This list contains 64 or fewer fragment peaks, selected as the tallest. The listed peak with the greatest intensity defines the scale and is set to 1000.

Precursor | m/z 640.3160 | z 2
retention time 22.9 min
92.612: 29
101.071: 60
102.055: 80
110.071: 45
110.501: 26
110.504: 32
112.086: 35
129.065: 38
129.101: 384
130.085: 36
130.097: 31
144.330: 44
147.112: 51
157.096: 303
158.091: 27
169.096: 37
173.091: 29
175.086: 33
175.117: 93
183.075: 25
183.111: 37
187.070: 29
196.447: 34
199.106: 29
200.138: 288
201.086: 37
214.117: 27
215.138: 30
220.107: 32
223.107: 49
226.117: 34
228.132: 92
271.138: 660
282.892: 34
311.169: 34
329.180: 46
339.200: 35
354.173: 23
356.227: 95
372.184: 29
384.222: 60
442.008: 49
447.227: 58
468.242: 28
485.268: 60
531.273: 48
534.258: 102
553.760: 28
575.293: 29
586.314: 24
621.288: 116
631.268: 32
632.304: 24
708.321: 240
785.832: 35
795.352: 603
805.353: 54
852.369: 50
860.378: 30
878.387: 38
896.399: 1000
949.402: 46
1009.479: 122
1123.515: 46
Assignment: GVNITSSSSGSGAR
Confidence in the match: confident, 99%
Formula: C49H86N18O22 | Precursor error: +0.8 ppm | Explained intensity: 78% | Backbone bonds with an ion: 9 of 13 | Organism: Sparus aurata
Fragment assignments: 175.117 (y1) | 447.227 (y5) | 534.258 (y6) | 621.288 (y7) | 708.321 (y8) | 795.352 (y9) | 896.399 (y10) | 1009.479 (y11) | 1123.515 (y12) | 157.096 (b2) | 271.138 (b3) | 384.222 (b4) | 485.268 (b5) | 158.091 (y1-17) | 878.387 (y10-18) | 468.242 (b5-17) | 129.101 (a2) | 356.227 (a4) | 101.071 (internal-GA-28) | 129.065 (internal-GA) | 200.138 (internal-NI-28) | 214.117 (internal-VN) | 215.138 (internal-IT) | 228.132 (internal-NI) | 311.169 (internal-NIT-18) | 329.180 (internal-NIT) | 112.086 (immonium R-17)

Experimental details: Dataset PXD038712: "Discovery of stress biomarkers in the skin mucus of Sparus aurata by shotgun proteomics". The specimen is from Sparus aurata. The digesting enzyme was trypsin. Instrument used: Q Exactive.